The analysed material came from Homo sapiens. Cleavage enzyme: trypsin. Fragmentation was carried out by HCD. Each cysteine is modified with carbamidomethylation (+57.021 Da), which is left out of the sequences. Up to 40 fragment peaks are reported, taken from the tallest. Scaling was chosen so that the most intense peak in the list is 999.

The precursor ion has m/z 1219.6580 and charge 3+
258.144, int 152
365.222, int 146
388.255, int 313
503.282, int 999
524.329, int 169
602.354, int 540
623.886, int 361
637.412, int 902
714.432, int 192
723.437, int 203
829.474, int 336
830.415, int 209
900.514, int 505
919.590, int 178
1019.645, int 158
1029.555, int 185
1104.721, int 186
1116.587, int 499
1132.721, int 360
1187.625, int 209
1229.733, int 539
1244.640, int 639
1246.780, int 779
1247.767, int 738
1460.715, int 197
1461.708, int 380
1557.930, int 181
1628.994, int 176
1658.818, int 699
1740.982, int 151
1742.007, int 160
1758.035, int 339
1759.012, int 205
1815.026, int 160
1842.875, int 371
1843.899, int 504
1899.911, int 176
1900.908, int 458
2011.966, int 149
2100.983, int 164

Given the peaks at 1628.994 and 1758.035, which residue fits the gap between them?
The interval measures 129.041 and matches glutamate (E), residue mass 129.043.

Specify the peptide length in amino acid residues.
35 amino acid residues.

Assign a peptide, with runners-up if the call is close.
(carb)-RKPVLPALTINPTIAEGPSPTSEGASEANLVDLQK - highly likely

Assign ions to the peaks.
258.14 → y2-NH3
388.26 → y3
503.28 → y4
524.33 → b4
602.35 → y5
623.89 → b11^2+
637.41 → b5
714.43 → b13-NH3^2+
829.47 → y7
900.51 → y8
1019.65 → b9
1029.56 → y9
1104.72 → a10
1116.59 → y10
1132.72 → b10
1187.63 → y11
1229.73 → b11-NH3
1244.64 → y12
1246.78 → b11
1460.72 → y14
1557.93 → b14
1628.99 → b15
1658.82 → y16
1740.98 → b16-NH3
1758.04 → b16
1815.03 → b17
1842.88 → y18
1899.91 → y19
2011.97 → y20-NH3

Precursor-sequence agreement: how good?
The error is +2.8 ppm, given a calculated m/z of 1219.6546.

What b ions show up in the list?
b4, b5, b9, b10, b11, b14, b15, b16 and b17.

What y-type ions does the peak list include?
y3, y4, y5, y7, y8, y9, y10, y11, y12, y14, y16, y18 and y19.